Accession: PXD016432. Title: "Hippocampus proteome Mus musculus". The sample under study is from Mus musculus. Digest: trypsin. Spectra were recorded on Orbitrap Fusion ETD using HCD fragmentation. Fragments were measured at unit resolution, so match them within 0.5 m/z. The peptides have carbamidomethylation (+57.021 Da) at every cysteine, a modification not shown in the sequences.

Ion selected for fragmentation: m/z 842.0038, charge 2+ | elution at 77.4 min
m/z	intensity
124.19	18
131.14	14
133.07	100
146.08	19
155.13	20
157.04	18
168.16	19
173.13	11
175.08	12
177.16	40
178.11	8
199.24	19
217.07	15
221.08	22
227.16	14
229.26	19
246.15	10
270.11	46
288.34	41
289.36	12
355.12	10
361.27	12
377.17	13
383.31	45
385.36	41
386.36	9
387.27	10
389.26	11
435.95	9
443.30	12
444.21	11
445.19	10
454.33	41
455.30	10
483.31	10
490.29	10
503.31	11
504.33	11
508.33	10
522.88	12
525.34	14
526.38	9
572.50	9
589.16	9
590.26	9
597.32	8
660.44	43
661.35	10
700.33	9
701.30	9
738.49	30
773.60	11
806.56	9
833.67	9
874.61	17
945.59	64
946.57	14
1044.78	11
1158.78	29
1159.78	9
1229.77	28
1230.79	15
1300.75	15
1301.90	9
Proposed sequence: (carb)-LLLAANVATLGLLMAR (0.90)
Chemical formula: C75H135N21O20S
Calculated monoisotopic mass: 1681.9913 Da
Bond coverage: 14 of 15
From protein: Neurochondrin (Ncdn, Q9Z0E0)
Taxon: Mus musculus
Neutral mass: 1681.993 Da
Peak assignments:
157.04: b1+
175.08: y1+
246.15: y2+
270.11: b2+
377.17: y3+
383.31: b3+
454.33: b4+
455.30: b4+ 13C
490.29: y4+
522.88: y10++
525.34: b5+
660.44: y6+
661.35: y6+ 13C
738.49: b7+
773.60: y7+
874.61: y8+
945.59: y9+
946.57: y9+ 13C
1044.78: y10+
1158.78: y11+
1159.78: y11+ 13C
1229.77: y12+
1230.79: y12+ 13C
1300.75: y13+
1301.90: y13+ 13C